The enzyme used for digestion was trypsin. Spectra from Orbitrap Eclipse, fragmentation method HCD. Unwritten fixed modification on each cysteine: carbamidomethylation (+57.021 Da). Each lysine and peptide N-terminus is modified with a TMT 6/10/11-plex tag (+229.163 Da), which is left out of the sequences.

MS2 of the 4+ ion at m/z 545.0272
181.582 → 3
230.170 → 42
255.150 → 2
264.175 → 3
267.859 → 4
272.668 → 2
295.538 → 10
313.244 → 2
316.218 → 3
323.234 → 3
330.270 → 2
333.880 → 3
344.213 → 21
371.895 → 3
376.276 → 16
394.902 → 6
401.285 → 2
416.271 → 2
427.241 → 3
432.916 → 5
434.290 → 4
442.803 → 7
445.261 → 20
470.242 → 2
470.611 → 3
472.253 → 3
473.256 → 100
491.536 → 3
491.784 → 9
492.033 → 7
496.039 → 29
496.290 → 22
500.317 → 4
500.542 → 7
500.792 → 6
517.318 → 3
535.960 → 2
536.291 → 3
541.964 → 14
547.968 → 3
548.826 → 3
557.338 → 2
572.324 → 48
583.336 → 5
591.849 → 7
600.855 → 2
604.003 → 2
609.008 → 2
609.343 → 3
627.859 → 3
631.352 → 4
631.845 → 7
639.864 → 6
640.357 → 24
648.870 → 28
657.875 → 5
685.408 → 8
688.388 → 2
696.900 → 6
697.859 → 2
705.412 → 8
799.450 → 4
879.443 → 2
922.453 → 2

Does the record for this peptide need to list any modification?
Yes, the peptide bears phosphorylation on S6 and phosphorylation on T9.

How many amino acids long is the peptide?
The peptide is 13 residues long.

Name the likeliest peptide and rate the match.
1) NEVINS[Phospho]NDT[Phospho]RLRK (prob. 0.99)

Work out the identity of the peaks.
{"b(2)": 473.256, "b(3)": 572.324, "tag ion": 230.170, "b(1)": 344.213, "a(2)": 445.261, "y(1)": 376.276, "b(4)": 685.408, "y(5)-H3PO4²⁺": 442.803, "y(4)³⁺": 267.859, "y(6)-H3PO4²⁺": 500.317, "b(5)": 799.450, "a(1)": 316.218, "y(3)²⁺": 323.234, "y(7)-H3PO4²⁺": 557.338, "y(9)-H3PO4²⁺": 697.859, "y(4)²⁺": 401.285}

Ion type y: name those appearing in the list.
y1, y3 and y4.

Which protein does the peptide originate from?
Major facilitator superfamily-related transporter, putative (PF3D7_0614300, C6KSY4), residues 7 to 19.

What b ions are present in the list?
b1, b2, b3, b4 and b5.

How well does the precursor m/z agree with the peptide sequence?
The deviation from the calculated m/z of 545.0275 is -0.5 ppm.